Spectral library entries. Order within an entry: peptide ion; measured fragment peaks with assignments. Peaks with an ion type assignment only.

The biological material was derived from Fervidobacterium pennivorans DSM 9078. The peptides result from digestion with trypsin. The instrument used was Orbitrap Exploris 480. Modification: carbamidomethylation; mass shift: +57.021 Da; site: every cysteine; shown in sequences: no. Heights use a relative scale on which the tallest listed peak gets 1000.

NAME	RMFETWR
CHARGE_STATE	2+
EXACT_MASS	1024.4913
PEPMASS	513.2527
Mass  relative abundance  label
120.08  210  F immonium
157.11  186  y1-H2O
158.09  330  y1-NH3
159.09  704  W immonium
175.12  1000  y1
344.17  186  y2-NH3
462.25  244  y3
504.25  152  precursor-H2O++
504.74  972  precursor-NH3++
564.26  334  b4
637.31  121  a5
647.29  121  b5-H2O
648.28  128  b5-NH3
665.31  494  b5
738.35  379  y5
823.39  339  a6
851.39  221  b6
869.40  560  y6
Certainty: confident, 99%